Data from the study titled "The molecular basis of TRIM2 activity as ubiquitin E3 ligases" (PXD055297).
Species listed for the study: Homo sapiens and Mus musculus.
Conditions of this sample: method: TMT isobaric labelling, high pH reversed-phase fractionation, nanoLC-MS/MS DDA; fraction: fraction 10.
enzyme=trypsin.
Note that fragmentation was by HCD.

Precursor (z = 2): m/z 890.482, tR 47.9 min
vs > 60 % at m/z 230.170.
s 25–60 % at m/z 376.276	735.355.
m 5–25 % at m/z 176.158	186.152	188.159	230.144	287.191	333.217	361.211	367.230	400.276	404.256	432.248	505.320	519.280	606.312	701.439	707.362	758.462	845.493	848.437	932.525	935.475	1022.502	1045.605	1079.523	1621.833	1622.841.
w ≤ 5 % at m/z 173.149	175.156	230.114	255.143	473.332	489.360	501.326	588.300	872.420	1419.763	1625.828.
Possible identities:
1. [+229.1629]-MASSELSSGPVEK[+229.1629] | secure, 99%
Formula: C70[13C]8H132N16[15N]2O26S
Calculated mass: 1778.9490 Da
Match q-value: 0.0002
Precursor neutral mass: 1778.949 Da
Ions assigned: 376.28 (y1+) | 505.32 (y2+) | 701.44 (y4+) | 758.46 (y5+) | 845.49 (y6+) | 932.53 (y7+) | 1045.61 (y8+) | 1419.76 (y12+) | 361.21 (b1+) | 432.25 (b2+) | 519.28 (b3+) | 606.31 (b4+) | 735.36 (b5+) | 848.44 (b6+) | 935.48 (b7+) | 1022.50 (b8+) | 1079.52 (b9+) | 588.30 (b4-H2O+) | 333.22 (a1+) | 404.26 (a2+) | 707.36 (a5+) | 230.17 (tag ion)